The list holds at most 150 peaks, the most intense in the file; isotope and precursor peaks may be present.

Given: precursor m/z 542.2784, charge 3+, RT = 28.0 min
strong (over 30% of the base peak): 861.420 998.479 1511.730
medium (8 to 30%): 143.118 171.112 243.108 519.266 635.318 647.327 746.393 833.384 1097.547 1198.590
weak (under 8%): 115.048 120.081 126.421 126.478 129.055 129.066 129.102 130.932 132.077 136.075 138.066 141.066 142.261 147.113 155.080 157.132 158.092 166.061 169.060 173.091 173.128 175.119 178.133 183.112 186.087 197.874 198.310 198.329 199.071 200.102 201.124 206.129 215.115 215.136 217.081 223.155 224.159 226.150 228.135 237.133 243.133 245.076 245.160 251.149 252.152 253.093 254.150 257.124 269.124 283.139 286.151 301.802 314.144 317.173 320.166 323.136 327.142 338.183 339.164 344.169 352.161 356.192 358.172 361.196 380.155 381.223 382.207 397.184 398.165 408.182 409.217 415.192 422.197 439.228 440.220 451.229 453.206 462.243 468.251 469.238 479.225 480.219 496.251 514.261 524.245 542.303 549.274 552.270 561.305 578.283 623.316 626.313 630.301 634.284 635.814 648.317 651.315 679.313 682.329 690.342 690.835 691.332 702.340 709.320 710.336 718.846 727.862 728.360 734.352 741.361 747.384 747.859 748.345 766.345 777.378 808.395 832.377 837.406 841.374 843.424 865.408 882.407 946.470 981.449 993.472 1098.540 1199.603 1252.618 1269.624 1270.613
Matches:
* LGGQATVHDVQGTWR: confident
Mods: none | Calculated monoisotopic mass: 1623.8118 Da | Error: +1.0 ppm | Explained intensity: 74% | Backbone bonds with an ion: 14 of 14 | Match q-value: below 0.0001
Ion assignments: a2 = 143.118, internal-AT-H2O = 155.080, y1-NH3 = 158.092, b2 = 171.112, internal-AT = 173.091, internal-TV-CO = 173.128, y1 = 175.119, internal-TV-H2O = 183.112, internal-GQ = 186.087, internal-QA = 200.102, internal-TV = 201.124, b3 = 228.135, internal-VH = 237.133, internal-GGQ = 243.108, internal-HD = 253.093, internal-GQA = 257.124, internal-GGQA = 314.144, b4-H2O = 338.183, b4-NH3 = 339.164, y2-NH3 = 344.169, internal-VHD = 352.161, b4 = 356.192, internal-GQAT = 358.172, y2 = 361.196, b5-H2O = 409.217, b9^2 = 440.220, internal-VHDV = 451.229, internal-TVHD = 453.206, y3 = 462.243, internal-HDVQ = 480.219, y4 = 519.266, y9^2 = 549.274, y11-H2O^2 = 626.313, y5-NH3 = 630.301, y11^2 = 635.318, y5 = 647.327, y12-H2O^2 = 690.342, y12-NH3^2 = 690.835, y12-NH3^2 M+1 = 691.332, y13-H2O^2 = 718.846, y13^2 = 727.862, y13^2 M+1 = 728.360, y6 = 746.393, y14-NH3^2 = 747.859, y7 = 861.420, y8-NH3 = 981.449, y8 = 998.479, y9 = 1097.547, y10 = 1198.590, y10 M+1 = 1199.603, y11 = 1269.624, y14 = 1511.730

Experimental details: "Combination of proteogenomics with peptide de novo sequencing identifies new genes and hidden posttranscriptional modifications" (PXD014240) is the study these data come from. The sample was sourced from Sordaria macrospora. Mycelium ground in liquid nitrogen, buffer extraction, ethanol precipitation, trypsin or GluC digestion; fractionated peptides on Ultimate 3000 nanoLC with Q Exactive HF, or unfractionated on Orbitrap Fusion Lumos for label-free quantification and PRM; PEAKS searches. The sample: strain: R19027 (wild type); genotype: wild type; genome: PRJNA391581; material: mycelium; time: 7 days; medium: BMM liquid medium; method: trypsin digestion, pH 8. The peptides result from digestion with trypsin.